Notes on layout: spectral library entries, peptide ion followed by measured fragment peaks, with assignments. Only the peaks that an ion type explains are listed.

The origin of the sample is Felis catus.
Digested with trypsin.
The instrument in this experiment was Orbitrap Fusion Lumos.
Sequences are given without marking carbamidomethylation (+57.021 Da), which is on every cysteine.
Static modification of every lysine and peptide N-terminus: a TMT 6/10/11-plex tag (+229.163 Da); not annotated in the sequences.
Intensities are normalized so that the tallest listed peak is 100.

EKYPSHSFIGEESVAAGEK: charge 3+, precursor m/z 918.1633
230.1694|88.5 intact tag
376.2748|30.9 y1
562.3371|61.8 y3
600.8405|43.0 b6^2+
633.3752|68.4 y4
644.3572|94.8 b7^2+
704.4066|100.0 y5
708.8896|36.1 b8-18^2+
717.8927|82.8 b8^2+
774.4294|44.4 b9^2+
802.9425|22.5 b10^2+
803.4814|31.5 y6
867.4611|23.7 b11^2+
867.9686|44.5 b11^2+ isotope
879.5291|25.7 b3
890.5126|20.4 y7
931.9813|44.2 b12^2+
966.4940|24.0 b13-18^2+
966.9984|31.2 b13-17^2+
1016.0276|20.6 b14-18^2+
1019.5509|32.5 y8
1205.6188|62.8 y10
Probability correct: 99%